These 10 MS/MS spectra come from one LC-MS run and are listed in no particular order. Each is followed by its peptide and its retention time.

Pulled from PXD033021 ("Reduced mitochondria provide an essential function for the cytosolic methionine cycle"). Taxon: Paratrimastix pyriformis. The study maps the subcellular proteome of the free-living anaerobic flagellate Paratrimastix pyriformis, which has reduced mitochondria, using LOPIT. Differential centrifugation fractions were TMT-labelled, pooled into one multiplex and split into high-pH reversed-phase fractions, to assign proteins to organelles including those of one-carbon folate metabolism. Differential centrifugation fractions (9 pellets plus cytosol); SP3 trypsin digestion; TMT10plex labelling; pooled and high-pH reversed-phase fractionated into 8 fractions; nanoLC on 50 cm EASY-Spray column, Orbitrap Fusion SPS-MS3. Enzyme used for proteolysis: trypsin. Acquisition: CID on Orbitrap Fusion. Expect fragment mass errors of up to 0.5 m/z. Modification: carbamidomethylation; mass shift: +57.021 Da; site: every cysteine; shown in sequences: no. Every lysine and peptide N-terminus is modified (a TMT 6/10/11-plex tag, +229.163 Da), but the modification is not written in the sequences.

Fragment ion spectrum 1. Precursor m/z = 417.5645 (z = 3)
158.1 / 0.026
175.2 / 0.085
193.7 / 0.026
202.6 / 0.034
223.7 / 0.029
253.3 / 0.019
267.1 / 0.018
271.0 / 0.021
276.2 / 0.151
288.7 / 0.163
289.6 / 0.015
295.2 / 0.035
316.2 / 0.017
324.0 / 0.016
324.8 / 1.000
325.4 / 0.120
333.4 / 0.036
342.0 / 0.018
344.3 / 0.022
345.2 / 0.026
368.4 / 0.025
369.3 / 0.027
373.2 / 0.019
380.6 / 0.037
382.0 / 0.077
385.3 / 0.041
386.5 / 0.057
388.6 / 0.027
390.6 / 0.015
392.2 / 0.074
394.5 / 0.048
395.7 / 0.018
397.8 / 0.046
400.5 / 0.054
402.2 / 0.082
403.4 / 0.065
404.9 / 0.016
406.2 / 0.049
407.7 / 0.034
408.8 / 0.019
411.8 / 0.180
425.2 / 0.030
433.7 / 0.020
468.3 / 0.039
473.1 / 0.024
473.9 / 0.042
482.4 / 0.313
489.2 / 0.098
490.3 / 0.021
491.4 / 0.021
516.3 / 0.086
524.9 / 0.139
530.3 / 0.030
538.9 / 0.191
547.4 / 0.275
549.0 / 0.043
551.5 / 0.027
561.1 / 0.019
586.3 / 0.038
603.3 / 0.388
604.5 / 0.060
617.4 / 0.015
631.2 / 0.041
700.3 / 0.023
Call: RFDNSNLR
Conf.: 99%
Fragment assignments: 175.2 y1, 324.8 b3++, 402.2 y3, 411.8 precursor-H2O+++, 482.4 b6++, 489.2 y4, 490.3 y4 isotope, 516.3 b2-NH3, 538.9 b7++, 603.3 y5, 604.5 y5 isotope
Elution time: 42.4 minutes

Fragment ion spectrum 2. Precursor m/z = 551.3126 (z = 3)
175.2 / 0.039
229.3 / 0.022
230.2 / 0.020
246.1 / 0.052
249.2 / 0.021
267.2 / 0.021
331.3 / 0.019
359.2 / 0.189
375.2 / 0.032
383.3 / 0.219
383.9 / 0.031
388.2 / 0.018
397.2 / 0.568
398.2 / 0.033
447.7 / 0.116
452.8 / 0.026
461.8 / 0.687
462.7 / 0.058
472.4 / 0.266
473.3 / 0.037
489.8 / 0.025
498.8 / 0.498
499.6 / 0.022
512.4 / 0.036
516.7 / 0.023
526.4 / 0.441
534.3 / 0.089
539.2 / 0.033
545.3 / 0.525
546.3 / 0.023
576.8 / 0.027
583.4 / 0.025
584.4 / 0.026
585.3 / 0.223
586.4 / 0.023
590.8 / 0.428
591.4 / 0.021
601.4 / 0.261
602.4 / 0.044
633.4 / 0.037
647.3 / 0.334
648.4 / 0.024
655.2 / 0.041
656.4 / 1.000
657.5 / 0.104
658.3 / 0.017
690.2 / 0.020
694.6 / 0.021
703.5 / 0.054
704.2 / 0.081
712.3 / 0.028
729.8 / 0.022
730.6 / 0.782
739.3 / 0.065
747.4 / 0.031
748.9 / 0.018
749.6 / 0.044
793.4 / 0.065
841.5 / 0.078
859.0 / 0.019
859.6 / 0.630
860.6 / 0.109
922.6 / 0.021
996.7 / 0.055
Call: EILAHEEELLAR
Conf.: 99%
Fragment assignments: 175.2 y1, 246.1 y2, 331.3 a1, 359.2 y3 or b1, 397.2 b5++, 461.8 b6++, 472.4 y4 or b2, 498.8 y8++, 526.4 b7++, 534.3 y9++, 545.3 precursor-H2O+++, 583.4 y5-H2O, 584.4 y5-NH3, 585.3 b3, 586.4 b3 isotope, 590.8 y10++ or b8++, 601.4 y5, 602.4 y5 isotope, 647.3 b9++ or y11++, 656.4 b4, 657.5 b4 isotope, 704.2 b10++, 730.6 y6, 793.4 b5, 859.6 y7, 860.6 y7 isotope, 922.6 b6, 996.7 y8
Elution time: 94.4 minutes

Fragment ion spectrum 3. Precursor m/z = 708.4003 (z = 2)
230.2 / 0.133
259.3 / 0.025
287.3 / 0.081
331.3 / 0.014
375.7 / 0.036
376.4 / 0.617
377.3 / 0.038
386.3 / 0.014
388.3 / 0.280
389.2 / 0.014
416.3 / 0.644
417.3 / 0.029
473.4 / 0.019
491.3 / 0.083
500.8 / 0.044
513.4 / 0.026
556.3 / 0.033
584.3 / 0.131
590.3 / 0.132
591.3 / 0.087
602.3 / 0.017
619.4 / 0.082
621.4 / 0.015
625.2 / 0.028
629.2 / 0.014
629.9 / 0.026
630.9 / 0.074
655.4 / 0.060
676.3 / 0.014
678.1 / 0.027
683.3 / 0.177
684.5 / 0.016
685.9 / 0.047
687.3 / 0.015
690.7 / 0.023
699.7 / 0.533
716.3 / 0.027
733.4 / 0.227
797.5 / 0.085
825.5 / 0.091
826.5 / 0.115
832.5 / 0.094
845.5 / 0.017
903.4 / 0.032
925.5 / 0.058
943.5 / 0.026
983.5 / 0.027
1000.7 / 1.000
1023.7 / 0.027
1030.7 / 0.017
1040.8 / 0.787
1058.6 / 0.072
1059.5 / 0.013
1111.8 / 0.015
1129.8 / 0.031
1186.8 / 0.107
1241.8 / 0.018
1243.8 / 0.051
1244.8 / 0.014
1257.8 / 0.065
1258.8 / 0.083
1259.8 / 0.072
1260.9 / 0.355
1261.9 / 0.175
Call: GEPAVNQDK
Conf.: 99%
Fragment assignments: 259.3 a1, 287.3 b1, 376.4 y1, 377.3 y1 isotope, 388.3 a2, 416.3 b2, 417.3 b2 isotope, 491.3 y2, 500.8 y7++, 513.4 b3, 584.3 b4, 619.4 y3, 655.4 a5, 683.3 b5, 684.5 b5 isotope, 699.7 precursor-H2O++, 733.4 y4, 797.5 b6, 832.5 y5, 903.4 y6, 925.5 b7, 983.5 y7-NH3, 1000.7 y7, 1023.7 b8-NH3, 1129.8 y8
Elution time: 51.3 minutes

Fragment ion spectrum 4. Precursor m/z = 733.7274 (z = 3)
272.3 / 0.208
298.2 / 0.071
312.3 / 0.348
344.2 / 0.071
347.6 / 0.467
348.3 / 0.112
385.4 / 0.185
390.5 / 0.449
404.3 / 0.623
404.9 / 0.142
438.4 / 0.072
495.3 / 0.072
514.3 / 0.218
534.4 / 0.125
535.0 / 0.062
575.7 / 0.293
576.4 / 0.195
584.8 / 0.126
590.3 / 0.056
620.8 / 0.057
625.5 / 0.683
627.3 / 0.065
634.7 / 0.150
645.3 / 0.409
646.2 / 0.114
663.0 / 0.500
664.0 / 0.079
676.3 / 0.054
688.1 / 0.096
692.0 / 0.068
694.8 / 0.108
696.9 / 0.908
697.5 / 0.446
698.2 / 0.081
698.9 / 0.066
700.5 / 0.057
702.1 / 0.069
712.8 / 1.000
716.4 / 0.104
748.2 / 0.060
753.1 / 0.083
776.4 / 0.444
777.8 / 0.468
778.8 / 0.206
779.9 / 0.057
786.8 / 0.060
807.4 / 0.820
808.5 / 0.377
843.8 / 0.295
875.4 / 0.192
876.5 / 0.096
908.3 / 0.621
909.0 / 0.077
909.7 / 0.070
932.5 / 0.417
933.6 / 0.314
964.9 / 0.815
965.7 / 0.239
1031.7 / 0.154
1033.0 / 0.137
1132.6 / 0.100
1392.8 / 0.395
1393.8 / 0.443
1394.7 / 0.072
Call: AHGQAIPYTVGVMMELPR
Conf.: 99%
Fragment assignments: 272.3 y2, 312.3 b4++, 347.6 b5++, 385.4 y3, 404.3 b6++, 495.3 b3, 514.3 y4, 534.4 b8++, 584.8 b9++, 625.5 b10-H2O++, 627.3 y5-H2O, 634.7 b10++, 645.3 y5, 646.2 y5 isotope, 663.0 b11++, 676.3 b5-H2O, 688.1 y12-H2O++, 696.9 y12++, 712.8 b12++, 776.4 y6, 777.8 b13++, 807.4 b6, 808.5 b6 isotope, 843.8 b14++, 875.4 y7, 876.5 y7 isotope, 908.3 b15++, 932.5 y8, 933.6 y8 isotope, 964.9 b16++, 1132.6 y10, 1392.8 y12
Elution time: 114.4 minutes

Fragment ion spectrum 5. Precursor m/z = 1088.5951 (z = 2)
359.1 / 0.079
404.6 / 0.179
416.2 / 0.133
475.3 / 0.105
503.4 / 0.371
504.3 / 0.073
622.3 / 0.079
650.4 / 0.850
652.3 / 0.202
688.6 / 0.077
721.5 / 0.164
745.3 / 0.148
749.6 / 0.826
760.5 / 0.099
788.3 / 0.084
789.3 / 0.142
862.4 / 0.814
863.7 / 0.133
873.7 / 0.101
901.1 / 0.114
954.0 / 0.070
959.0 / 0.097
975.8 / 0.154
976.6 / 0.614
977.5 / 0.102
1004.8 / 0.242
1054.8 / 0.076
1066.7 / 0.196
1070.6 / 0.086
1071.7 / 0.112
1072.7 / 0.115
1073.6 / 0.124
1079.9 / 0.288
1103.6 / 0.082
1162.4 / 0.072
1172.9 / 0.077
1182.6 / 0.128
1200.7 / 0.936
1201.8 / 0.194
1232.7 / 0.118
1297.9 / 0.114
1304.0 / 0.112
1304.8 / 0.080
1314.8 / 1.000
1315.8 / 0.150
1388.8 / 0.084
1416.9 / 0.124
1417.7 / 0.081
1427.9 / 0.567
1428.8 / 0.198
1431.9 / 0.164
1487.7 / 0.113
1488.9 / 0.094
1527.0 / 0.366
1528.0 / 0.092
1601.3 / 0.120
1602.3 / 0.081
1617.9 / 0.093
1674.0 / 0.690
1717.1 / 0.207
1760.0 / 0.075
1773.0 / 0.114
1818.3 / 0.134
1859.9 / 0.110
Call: SSVFVINPVMQWVTPSR
Conf.: 99%
Fragment assignments: 359.1 y3, 404.6 b2, 475.3 a3, 503.4 b3, 504.3 b3 isotope, 622.3 a4, 650.4 b4, 721.5 a5, 745.3 y6, 749.6 b5, 862.4 b6, 873.7 y7, 976.6 b7, 977.5 b7 isotope, 1004.8 y8, 1073.6 b8, 1079.9 precursor-H2O++, 1103.6 y9, 1172.9 b9, 1200.7 y10, 1201.8 y10 isotope, 1304.0 b10, 1314.8 y11, 1315.8 y11 isotope, 1427.9 y12, 1428.8 y12 isotope, 1431.9 b11, 1527.0 y13, 1528.0 y13 isotope, 1617.9 b12, 1674.0 y14, 1717.1 b13, 1773.0 y15, 1818.3 b14, 1859.9 y16
Elution time: 154.6 minutes

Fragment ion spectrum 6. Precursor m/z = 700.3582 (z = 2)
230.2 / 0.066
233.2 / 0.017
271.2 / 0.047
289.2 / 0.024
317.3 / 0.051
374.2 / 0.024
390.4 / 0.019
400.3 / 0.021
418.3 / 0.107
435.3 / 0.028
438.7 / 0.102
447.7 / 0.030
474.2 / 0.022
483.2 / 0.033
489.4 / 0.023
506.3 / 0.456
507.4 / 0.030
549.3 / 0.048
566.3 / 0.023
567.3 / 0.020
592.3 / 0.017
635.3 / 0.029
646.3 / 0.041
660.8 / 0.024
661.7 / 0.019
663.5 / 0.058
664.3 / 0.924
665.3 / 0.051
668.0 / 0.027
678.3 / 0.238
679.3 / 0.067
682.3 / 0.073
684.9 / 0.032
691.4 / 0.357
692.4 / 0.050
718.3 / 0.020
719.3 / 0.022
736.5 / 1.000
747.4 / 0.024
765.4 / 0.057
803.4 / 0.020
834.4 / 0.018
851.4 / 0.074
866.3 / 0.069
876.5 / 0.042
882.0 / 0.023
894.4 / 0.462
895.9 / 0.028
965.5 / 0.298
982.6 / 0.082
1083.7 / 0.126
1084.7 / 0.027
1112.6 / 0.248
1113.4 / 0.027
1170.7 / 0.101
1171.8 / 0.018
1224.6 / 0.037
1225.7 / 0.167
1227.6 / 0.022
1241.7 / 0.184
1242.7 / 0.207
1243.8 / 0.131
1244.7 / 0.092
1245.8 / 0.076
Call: STMDTEAFLR
Conf.: 99%
Fragment assignments: 271.2 y2-NH3, 289.2 a1, 317.3 b1, 400.3 b2-H2O, 418.3 b2, 435.3 y3, 489.4 y4-NH3, 506.3 y4, 507.4 y4 isotope, 549.3 b3, 646.3 b4-H2O, 664.3 b4, 665.3 b4 isotope, 691.4 precursor-H2O++, 736.5 y6, 747.4 b5-H2O, 765.4 b5, 834.4 y7-NH3, 851.4 y7, 876.5 b6-H2O, 894.4 b6, 965.5 b7, 982.6 y8, 1083.7 y9, 1084.7 y9 isotope, 1112.6 b8, 1225.7 b9
Elution time: 92.4 minutes

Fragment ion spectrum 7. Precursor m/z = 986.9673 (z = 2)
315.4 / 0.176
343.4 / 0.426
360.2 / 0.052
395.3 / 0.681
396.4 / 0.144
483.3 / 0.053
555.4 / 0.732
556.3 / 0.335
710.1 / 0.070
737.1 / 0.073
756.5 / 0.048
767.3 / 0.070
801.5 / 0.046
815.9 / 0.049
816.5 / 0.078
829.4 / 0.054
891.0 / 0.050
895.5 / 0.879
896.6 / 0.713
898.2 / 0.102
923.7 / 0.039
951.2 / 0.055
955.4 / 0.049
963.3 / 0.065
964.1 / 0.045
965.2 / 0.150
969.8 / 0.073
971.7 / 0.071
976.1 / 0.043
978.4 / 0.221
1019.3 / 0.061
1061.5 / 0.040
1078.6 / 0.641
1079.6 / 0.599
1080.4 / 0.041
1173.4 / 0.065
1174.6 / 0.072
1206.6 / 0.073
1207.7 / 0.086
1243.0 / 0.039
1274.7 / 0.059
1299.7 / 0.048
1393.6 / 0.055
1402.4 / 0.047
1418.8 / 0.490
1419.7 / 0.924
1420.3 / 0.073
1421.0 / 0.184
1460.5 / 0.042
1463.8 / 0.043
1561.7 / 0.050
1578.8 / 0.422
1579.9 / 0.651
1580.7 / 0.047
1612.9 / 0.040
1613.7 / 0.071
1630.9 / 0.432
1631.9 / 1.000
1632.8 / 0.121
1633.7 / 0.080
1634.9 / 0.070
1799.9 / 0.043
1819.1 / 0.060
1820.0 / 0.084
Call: LPDGSTYDGAWADGYR
Conf.: 99%
Fragment assignments: 315.4 a1, 343.4 b1, 395.3 y3, 396.4 y3 isotope, 555.4 b3, 556.3 b3 isotope, 710.1 y13++, 815.9 y15++, 895.5 y8, 1078.6 b8, 1206.6 b10, 1274.7 y11, 1418.8 y13, 1463.8 b12, 1578.8 b13, 1612.9 y15-H2O, 1613.7 y15-NH3, 1630.9 y15
Elution time: 109.4 minutes

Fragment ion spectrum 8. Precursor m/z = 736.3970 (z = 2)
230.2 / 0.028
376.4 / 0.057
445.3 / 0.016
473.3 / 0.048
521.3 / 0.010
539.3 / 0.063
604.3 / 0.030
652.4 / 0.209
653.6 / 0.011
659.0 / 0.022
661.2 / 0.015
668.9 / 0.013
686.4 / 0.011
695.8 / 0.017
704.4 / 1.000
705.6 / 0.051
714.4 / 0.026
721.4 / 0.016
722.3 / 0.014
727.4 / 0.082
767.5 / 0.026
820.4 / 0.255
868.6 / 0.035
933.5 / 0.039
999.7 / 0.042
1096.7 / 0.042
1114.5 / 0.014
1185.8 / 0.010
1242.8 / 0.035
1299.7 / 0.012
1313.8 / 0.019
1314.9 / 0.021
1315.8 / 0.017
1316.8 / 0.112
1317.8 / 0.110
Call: GGEMTDIYK
Conf.: 99%
Fragment assignments: 376.4 y1, 445.3 a3, 473.3 b3, 539.3 y2, 604.3 b4, 652.4 y3, 653.6 y3 isotope, 727.4 precursor-H2O++, 767.5 y4, 820.4 b6, 868.6 y5, 933.5 b7, 999.7 y6, 1096.7 b8
Elution time: 82.1 minutes

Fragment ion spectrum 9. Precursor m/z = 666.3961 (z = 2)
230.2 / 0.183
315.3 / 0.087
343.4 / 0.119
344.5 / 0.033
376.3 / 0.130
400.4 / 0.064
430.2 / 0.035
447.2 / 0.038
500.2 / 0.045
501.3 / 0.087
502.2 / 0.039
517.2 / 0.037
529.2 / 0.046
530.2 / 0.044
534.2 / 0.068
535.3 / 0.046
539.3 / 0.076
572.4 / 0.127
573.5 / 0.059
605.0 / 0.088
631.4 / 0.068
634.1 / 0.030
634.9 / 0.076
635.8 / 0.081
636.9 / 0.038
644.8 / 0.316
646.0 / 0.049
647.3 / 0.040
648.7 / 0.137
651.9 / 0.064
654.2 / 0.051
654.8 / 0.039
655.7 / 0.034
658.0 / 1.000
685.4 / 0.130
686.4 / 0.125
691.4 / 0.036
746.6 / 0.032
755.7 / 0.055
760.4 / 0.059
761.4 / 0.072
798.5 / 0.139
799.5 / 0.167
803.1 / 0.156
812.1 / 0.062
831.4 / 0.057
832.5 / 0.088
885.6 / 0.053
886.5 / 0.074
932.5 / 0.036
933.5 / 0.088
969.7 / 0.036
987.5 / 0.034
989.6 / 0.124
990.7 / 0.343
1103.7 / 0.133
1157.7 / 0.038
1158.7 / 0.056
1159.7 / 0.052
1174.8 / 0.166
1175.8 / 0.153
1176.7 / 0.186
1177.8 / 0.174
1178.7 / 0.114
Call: LGTALLSTGNR
Conf.: 99%
Fragment assignments: 315.3 a1, 343.4 b1, 400.4 b2, 430.2 y4-NH3, 447.2 y4, 501.3 b3, 502.2 b3 isotope, 517.2 y5-NH3, 534.2 y5, 572.4 b4, 573.5 b4 isotope, 647.3 y6, 685.4 b5, 760.4 y7, 798.5 b6, 885.6 b7, 932.5 y9, 989.6 y10, 1157.7 b10
Elution time: 92.6 minutes

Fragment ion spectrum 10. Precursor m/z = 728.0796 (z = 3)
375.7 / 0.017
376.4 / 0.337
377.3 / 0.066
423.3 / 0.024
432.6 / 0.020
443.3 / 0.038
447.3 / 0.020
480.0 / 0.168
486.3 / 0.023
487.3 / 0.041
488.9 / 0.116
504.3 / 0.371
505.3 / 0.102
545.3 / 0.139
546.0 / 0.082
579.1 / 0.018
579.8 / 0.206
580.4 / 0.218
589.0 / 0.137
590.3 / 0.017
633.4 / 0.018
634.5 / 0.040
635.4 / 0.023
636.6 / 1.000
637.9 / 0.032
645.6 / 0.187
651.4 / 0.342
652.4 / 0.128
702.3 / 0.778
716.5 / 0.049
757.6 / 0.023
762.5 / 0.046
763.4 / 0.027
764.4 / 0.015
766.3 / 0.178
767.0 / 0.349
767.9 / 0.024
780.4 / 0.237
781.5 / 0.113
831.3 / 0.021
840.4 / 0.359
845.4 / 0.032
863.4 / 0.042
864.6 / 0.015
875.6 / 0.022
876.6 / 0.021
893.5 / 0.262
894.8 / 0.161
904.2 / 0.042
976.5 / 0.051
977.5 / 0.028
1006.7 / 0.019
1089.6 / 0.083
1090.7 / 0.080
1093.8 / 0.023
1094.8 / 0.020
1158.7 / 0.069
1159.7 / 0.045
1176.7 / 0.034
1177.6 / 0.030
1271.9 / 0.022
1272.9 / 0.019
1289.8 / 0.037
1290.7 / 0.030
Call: TAECATLLSIIEFQK
Conf.: 99%
Fragment assignments: 376.4 y1, 377.3 y1 isotope, 447.3 y5++, 480.0 b7-H2O++, 486.3 y2-H2O, 487.3 y2-NH3, 488.9 b7++, 504.3 y2, 505.3 y2 isotope, 545.3 b8++, 579.8 b9-H2O++, 589.0 b9++, 633.4 y3-H2O, 636.6 b10-H2O++, 645.6 b10++, 651.4 y3, 652.4 y3 isotope, 702.3 b11++, 766.3 b12++, 780.4 y4, 781.5 y4 isotope, 840.4 b13++, 845.4 b6-H2O, 863.4 b6, 864.6 b6 isotope, 893.5 y5, 976.5 b7, 977.5 b7 isotope, 1006.7 y6, 1089.6 b8, 1093.8 y7, 1094.8 y7 isotope, 1176.7 b9, 1177.6 b9 isotope, 1289.8 b10, 1290.7 b10 isotope
Elution time: 150.8 minutes